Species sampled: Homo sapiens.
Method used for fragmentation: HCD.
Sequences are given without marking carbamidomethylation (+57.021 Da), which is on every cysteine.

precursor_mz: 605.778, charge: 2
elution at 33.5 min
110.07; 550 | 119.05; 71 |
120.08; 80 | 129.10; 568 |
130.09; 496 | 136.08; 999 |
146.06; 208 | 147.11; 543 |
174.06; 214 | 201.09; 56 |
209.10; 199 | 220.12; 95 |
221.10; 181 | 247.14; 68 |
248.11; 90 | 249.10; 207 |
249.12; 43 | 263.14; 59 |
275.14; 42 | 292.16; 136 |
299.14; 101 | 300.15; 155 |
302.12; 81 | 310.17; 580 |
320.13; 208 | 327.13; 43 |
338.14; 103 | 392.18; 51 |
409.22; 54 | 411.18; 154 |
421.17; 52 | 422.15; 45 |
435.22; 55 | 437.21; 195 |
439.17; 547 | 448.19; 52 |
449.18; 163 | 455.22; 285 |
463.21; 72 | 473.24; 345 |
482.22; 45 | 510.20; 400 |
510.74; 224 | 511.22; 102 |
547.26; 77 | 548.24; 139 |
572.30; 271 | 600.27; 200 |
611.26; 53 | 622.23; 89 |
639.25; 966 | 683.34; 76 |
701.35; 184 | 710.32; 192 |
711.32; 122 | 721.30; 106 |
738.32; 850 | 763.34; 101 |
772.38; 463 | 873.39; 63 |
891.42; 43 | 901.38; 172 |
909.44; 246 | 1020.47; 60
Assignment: (+42.01)-MQHAEVYYK
Confidence: almost certain, 99%
PTMs: acetylation on the N-terminus | Chemical formula: C55H79N13O16S | Organism: Homo sapiens | Observed mass: 1209.541 Da
Peak labels:
imm(Y)	136.08
b5	639.25
b6	738.32
y2	310.17
y1-H2O	129.10
imm(H)	110.07
b3	439.17
y1	147.11
y1-NH3	130.09
y6	772.38
y3	473.24
y7^2	455.22
y4	572.30
y7	909.44
y8-NH3^2	510.74
b1	174.06
a1	146.06
b5^2	320.13
HA internal	209.10
HAEV internal	437.21
a6	710.32
y5	701.35
b7	901.38
AEV internal	300.15
a3	411.18
y2-H2O	292.16
b6-NH3	721.30
HAE internal	338.14
YY-CO internal	299.14
b5-NH3	622.23
b2	302.12
y5-H2O	683.34
AEVY internal	463.21
a7	873.39
y8-NH3	1020.47
VY internal	263.14
AE internal	201.09
a5	611.26
EVY internal	392.18
b3-NH3	422.15
YY internal	327.13